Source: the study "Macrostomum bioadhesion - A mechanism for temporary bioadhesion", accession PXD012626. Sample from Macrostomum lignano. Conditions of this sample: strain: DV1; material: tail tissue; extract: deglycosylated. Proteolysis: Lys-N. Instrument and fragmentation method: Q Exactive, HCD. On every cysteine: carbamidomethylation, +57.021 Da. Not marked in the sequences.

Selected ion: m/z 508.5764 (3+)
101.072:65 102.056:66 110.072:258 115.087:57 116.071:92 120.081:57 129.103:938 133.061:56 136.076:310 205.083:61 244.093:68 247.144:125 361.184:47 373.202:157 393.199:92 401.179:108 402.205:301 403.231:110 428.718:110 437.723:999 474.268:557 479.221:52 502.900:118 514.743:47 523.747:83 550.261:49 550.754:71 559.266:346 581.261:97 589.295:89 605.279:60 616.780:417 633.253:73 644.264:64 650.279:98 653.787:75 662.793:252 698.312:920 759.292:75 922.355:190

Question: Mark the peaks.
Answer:
205.083,y2 +DA
361.184,y3 +R
474.268,y4 +L
589.295,y5 +D
373.202,y6++ +R
437.723,y7++ +E
559.266,y9++ +QD
616.780,y10++ +D
698.312,y11++ +Y
650.279,b5
428.718,y7-H2O++
550.261,y9-H2O++
550.754,y9-NH3++
633.253,b5-NH3
502.900,parent-NH3+++
244.093,int DQ
401.179,int DER
101.072,imm. Q
102.056,imm. E
136.076,imm. Y

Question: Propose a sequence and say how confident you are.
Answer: KYDQDERDLRDA (0.99)